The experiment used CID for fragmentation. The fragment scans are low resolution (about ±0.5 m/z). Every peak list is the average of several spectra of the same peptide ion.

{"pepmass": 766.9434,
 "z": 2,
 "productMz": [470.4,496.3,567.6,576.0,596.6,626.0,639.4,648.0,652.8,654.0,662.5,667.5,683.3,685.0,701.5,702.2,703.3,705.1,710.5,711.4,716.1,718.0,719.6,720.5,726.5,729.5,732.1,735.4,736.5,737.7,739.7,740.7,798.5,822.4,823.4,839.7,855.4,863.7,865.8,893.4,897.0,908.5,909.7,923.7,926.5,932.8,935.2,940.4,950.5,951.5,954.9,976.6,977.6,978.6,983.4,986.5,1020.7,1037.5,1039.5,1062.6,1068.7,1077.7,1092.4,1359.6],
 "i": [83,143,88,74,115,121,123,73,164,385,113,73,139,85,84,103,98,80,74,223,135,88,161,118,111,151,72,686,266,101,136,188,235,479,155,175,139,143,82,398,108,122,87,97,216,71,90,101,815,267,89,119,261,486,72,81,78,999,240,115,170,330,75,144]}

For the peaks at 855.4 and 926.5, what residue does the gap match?
The match is alanine (A): gap 71.1, residue mass 71.0.

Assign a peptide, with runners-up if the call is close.
1. LIVGISGASGAIYGVR | 0.99

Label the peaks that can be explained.
496.3 b5, 576.0 y12 2+, 654.0 y14 2+, 710.5 y15 2+, 711.4 b8, 735.4 y7, 736.5 y7 isotope, 798.5 b9, 822.4 y8, 823.4 y8 isotope, 855.4 b10, 893.4 y9, 908.5 b11-H2O, 926.5 b11, 950.5 y10, 951.5 y10 isotope, 1037.5 y11, 1039.5 b12

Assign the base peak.
The ion y11 accounts for m/z 1037.5: the last 11 residues (SGASGAIYGVR), charge 1+.

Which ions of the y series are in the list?
y7, y8, y9, y10, y11, y12, y14 and y15.

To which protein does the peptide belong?
Flavin prenyltransferase UbiX (ubiX, P0AG03), residues 4 to 19.